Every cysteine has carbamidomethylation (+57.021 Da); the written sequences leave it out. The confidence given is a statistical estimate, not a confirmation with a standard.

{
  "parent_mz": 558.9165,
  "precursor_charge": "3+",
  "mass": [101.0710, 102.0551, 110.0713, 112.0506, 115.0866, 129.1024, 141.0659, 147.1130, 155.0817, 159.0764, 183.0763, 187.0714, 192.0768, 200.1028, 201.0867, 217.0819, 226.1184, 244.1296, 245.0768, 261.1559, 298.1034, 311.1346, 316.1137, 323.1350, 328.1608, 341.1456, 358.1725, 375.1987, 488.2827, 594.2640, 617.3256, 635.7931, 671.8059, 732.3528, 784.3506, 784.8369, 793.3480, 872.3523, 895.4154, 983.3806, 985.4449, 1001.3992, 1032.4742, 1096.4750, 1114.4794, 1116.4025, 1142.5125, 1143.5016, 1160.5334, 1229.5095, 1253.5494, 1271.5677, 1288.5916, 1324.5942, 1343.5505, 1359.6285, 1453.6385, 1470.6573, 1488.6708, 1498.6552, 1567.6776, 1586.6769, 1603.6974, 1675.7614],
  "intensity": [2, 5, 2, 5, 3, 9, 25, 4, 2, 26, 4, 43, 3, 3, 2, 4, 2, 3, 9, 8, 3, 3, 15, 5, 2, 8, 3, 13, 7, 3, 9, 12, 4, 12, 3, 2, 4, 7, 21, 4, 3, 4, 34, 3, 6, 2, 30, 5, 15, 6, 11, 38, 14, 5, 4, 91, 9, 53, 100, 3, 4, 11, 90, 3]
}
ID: ADEAQQHYDEINNK (almost certain)
Formula: C69H103N21O28 | Monoisotopic mass: 1673.7281 Da | Precursor error: -0.3 ppm | Cleavages seen: 13 of 13 | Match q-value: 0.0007 | Observed mass: 1673.728 Da | Stretches of unproven order: none
Assignments: y1 (147.11), y2 (261.16), y3 (375.20), y4 (488.28), y5 (617.33), y6 (732.35), y7 (895.42), y8 (1032.47), y9 (1160.53), y10 (1288.59), y11 (1359.63), y12 (1488.67), y13 (1603.70), b2 (187.07), b3 (316.11), y1-H2O (129.10), y2-NH3 (244.13), y3-NH3 (358.17), y9-H2O (1142.51), y9-NH3 (1143.50), y10-NH3 (1271.57), y10-H2O^2 (635.79), y11-NH3^2 (671.81), y12-H2O (1470.66), y13-NH3 (1586.68), y13-H2O^2 (793.35), b3-H2O (298.10), a2 (159.08), int EA-H2O (183.08), int AQ (200.10), int EA (201.09), int DE-CO (217.08), int DE (245.08), int AQQ (328.16), Imm-Q (101.07), Imm-E (102.06), Imm-H (110.07)

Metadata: This sample is of Exaiptasia diaphana origin. Conditions of this sample: material: whole anemones; extract: TiO2 phosphopeptide enrichment after high pH fractionation. Digestion: trypsin. Charge deconvolution was applied to those fragments whose charge was readable.